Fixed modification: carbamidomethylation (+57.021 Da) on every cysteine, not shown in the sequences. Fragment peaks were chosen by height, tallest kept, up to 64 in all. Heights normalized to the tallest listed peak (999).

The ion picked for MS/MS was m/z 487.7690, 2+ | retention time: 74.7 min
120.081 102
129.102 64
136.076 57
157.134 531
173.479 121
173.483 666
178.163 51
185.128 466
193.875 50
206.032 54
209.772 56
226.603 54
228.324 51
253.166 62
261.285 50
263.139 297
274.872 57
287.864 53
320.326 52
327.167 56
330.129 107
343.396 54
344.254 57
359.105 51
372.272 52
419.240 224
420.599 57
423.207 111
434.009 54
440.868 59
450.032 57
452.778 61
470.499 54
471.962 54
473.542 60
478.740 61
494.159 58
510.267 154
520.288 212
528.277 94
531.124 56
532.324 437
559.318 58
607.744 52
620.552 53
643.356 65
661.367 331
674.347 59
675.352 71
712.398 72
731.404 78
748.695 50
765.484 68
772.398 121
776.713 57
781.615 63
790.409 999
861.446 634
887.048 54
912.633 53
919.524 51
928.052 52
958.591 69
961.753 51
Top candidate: LAEEIRPF
P(correct): 99%
Calculated monoisotopic mass: 973.5233 Da | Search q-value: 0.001 | Protein match: Adenylosuccinate synthetase, chloroplastic (PURA, A8IW34) | Observed mass: 973.523 Da | Cleavage: one end was not made by the enzyme | Residues whose order the peaks leave open: P7-F8
Identified fragments: 263.139 = y2, 419.240 = y3, 532.324 = y4, 661.367 = y5, 790.409 = y6, 861.446 = y7, 185.128 = b2, 712.398 = b6, 643.356 = y5-H2O, 772.398 = y6-H2O, 157.134 = a2, 330.129 = int. AEE, 528.277 = int. EEIR, 120.081 = Imm-F

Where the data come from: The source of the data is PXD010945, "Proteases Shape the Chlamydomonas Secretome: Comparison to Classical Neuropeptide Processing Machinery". The biological material was derived from Chlamydomonas reinhardtii. The sample was digested using trypsin. These are HCD spectra acquired on Orbitrap Fusion.